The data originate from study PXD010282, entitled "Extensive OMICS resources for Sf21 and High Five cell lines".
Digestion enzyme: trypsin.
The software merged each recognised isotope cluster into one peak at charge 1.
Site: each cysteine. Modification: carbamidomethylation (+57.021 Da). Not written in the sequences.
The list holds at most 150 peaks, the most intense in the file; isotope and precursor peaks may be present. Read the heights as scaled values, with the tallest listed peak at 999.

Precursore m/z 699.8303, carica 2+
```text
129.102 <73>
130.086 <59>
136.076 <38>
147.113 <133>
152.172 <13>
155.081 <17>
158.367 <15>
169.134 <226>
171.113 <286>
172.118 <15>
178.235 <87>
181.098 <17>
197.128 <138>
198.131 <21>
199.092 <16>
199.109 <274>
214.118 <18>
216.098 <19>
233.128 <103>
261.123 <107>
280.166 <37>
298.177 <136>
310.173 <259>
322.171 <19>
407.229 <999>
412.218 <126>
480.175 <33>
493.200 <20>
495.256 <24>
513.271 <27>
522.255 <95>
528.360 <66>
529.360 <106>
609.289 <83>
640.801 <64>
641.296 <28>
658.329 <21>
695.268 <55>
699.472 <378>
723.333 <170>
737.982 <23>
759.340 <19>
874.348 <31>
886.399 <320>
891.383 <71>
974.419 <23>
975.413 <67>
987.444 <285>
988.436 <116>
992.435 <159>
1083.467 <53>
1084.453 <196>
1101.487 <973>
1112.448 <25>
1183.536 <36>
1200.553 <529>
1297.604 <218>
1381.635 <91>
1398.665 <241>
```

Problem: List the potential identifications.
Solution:
- TPVNTYNSDPYK 99%

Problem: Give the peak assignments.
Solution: 147.113 -> y1 +K; 310.173 -> y2 +Y; 407.229 -> y3 +P; 522.255 -> y4 +D; 609.289 -> y5 +S; 723.333 -> y6 +N; 886.399 -> y7 +Y; 987.444 -> y8 +T; 1101.487 -> y9 +N; 1200.553 -> y10 +V; 1297.604 -> y11 +P; 199.109 -> b2 +TP; 298.177 -> b3 +V; 412.218 -> b4 +N; 513.271 -> b5 +T; 992.435 -> b9; 129.102 -> y1-H2O; 130.086 -> y1-NH3; 1083.467 -> y9-H2O; 1084.453 -> y9-NH3; 1183.536 -> y10-NH3; 640.801 -> y11-NH3++; 181.098 -> b2-H2O; 280.166 -> b3-H2O; 495.256 -> b5-H2O; 658.329 -> b6-H2O; 974.419 -> b9-H2O; 975.413 -> b9-NH3; 171.113 -> a2; 1398.665 -> precursor; 169.134 -> internal-PV-CO; 197.128 -> internal-PV; 214.118 -> internal-VN; 216.098 -> internal-NT; 233.128 -> internal-PY-CO; 261.123 -> internal-PY; 480.175 -> internal-YNSD; 136.076 -> imm. Y; 172.118 -> a2 13C; 198.131 -> internal-PV 13C